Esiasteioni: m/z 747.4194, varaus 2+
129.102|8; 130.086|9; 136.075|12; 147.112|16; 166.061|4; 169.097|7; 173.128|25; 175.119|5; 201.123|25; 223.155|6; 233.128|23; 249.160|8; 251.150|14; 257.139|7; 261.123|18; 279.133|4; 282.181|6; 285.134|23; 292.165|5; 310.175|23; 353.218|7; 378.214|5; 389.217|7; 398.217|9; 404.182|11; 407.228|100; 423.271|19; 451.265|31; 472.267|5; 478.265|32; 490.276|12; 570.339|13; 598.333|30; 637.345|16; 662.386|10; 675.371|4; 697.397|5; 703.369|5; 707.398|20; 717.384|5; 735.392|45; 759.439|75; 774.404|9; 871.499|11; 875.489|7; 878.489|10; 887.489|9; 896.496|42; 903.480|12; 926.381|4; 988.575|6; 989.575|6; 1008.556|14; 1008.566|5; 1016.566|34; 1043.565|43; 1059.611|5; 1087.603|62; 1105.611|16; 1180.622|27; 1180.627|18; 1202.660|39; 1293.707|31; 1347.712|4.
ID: TVLHFHPALAPYK (confident, 99%)
Modifications: none
Calculated monoisotopic mass: 1492.8191 Da
Share of listed intensity explained: 80%
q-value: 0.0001
From protein: Glycine--tRNA ligase (glyQS, P67034)
Position in protein: 360-372
Neutral mass: 1492.824 Da
Annotation: y1 (147.11); y2 (310.18); y3 (407.23); y4 (478.27); y6 (662.39); y7 (759.44); y8 (896.50); y9 (1043.57); y10 (1180.63); y11 (1293.71); b2 (201.12); b4 (451.27); b5 (598.33); b6 (735.39); b8 (903.48); b9 (1016.57); b10 (1087.60); b12 (1347.71); y1-H2O (129.10); y1-NH3 (130.09); y2-H2O (292.17); y3-H2O (389.22); b6-H2O (717.38); a2 (173.13); a4 (423.27); a5 (570.34); a6 (707.40); a8 (875.49); a9 (988.58); a10 (1059.61); PA internal (169.10); LH-CO internal (223.16); PY-CO internal (233.13); LH internal (251.15); HF-CO internal (257.14); PY internal (261.12); PAL internal (282.18); HF internal (285.13); PALA internal (353.22); LHF internal (398.22); imm Y (136.08); a9 iso1 (989.58)
Likely interfering peptide: YGAPPHGGIALGLDR [z=2] - y1 (175.12); y9 (871.50); y10 (1008.56); y11 (1105.61); y12 (1202.66)

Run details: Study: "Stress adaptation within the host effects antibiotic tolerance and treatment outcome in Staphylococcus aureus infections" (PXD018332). Source species: Staphylococcus aureus. Sample details: extract: insoluble protein fraction, trypsin digest. The protein sample was treated with trypsin for digestion. MS/MS acquired on Q Exactive.